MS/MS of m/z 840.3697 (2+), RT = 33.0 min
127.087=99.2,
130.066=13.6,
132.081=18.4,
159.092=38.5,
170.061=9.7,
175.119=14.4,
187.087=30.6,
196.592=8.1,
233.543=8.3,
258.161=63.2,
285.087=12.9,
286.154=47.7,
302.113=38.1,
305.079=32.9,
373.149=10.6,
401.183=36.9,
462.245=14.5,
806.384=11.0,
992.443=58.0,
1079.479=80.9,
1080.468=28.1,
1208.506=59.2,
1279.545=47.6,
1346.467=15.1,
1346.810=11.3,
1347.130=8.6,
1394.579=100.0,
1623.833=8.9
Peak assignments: 175.12 y1, 462.25 y3, 806.38 y6, 992.44 y8, 1079.48 y9, 1208.51 y10, 1279.55 y11, 1394.58 y12, 286.15 b2, 401.18 b3, 258.16 a2, 302.11 internal WD, 373.15 internal WDA, 159.09 immonium W
Best candidate: VWDAESGENTETWR (0.99)
Chemical formula: C72H102N20O27
Calculated mass: 1678.7223 Da
Precursor mass error: +1.5 ppm
Intensity explained: 67%
Taxon: Sordaria macrospora
Precursor neutral mass: 1678.725 Da

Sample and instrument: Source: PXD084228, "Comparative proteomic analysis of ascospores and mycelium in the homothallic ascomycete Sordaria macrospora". The origin of the sample is Sordaria macrospora. Conditions of this sample: genotype: wild type; medium: SWG medium. The proteins underwent trypsin digestion. Instrument: Q Exactive HF (fragmentation by HCD).